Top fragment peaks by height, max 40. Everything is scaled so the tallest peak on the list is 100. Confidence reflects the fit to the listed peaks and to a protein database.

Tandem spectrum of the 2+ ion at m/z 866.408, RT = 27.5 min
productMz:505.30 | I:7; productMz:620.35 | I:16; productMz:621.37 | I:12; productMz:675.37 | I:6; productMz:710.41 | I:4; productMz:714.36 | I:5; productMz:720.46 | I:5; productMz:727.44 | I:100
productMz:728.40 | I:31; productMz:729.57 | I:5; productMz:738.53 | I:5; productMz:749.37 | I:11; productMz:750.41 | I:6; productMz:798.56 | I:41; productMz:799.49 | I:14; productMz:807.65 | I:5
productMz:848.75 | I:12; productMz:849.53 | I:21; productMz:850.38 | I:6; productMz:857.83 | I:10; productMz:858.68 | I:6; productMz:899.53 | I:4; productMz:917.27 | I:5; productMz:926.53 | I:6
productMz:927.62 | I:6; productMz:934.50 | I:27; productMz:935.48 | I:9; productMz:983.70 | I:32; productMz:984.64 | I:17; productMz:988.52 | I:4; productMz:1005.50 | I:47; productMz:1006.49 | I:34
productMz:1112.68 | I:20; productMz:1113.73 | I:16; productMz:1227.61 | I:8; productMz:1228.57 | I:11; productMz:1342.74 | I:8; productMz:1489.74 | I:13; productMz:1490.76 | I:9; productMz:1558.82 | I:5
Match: [Carbamidomethyl]-GKFDDEGGAAPNNNLR (prob. 55%); or GK[Carbamidomethyl]FDDEGGAAPNNNLR (prob. 15%)
Positional isomers that this scan does not fully resolve.
Ion assignments (first sequence): 505.30 = b4, 620.35 = b5, 710.41 = y6-NH3, 727.44 = y6, 728.40 = y6 M+1, 749.37 = b6, 750.41 = b6 M+1, 798.56 = y7, 799.49 = y7 M+1, 926.53 = y9, 934.50 = b9, 935.48 = b9 M+1, 983.70 = y10, 984.64 = y10 M+1, 988.52 = b10-NH3, 1005.50 = b10, 1006.49 = b10 M+1, 1112.68 = y11, 1113.73 = y11 M+1, 1227.61 = y12, 1342.74 = y13, 1489.74 = y14, 1490.76 = y14 M+1

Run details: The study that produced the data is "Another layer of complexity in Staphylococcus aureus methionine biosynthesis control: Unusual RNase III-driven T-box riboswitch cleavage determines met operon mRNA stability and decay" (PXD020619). The sample was sourced from Staphylococcus aureus subsp. aureus str. Newman. The sample: strain: Newman; material: cells; medium: chemically defined medium without methionine; treatment: methionine addition after methionine deprivation; dose: 10 mM methionine; time: 240 min after methionine addition; method: Orbitrap Elite, label-free. Protease: trypsin. Precursors were fragmented using CID. Low-resolution MS/MS; allow 0.5 m/z on fragment masses.